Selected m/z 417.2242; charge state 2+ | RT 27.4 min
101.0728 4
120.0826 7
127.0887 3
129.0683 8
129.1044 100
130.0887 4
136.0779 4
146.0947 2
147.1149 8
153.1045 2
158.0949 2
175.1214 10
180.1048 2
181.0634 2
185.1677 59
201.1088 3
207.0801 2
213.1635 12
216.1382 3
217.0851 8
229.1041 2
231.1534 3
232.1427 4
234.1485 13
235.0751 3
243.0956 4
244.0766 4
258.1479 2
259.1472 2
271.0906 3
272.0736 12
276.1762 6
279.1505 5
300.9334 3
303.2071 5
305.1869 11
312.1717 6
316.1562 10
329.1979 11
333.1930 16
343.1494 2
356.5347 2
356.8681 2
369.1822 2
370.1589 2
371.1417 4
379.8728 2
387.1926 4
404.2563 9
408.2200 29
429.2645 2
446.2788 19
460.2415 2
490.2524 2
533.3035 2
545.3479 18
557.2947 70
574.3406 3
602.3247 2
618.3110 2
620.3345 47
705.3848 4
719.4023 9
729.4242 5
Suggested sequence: QC(+57.02)VITGR [secure, 99%]
Formula: C33H60N12O11S; Theoretical neutral mass: 832.4225 Da; Bond coverage: 6 of 6; Species: Brochothrix thermosphacta; Order taken from the database: none
Ions assigned: a(1)+ at 101.0728 | y(1)-NH3+ at 158.0949 | y(1)+ at 175.1214 | y(2)+ at 232.1427 | b(2)-H2O+ at 271.0906 | b(2)-NH3+ at 272.0736 | y(3)+ at 333.1930 | b(3)-H2O+ at 370.1589 | b(3)-NH3+ at 371.1417 | p-H2O++ at 408.2200 | y(4)+ at 446.2788 | y(5)+ at 545.3479 | y(6)+ at 705.3848

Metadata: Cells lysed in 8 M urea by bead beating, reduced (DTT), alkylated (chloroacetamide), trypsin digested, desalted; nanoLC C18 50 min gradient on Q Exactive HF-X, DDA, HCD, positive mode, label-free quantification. Sample details: material: bacterial cells; medium: meat simulation medium; time: exponential growth phase. The peptides result from digestion with trypsin. Mass spectrometer Q Exactive HF-X, fragmentation HCD.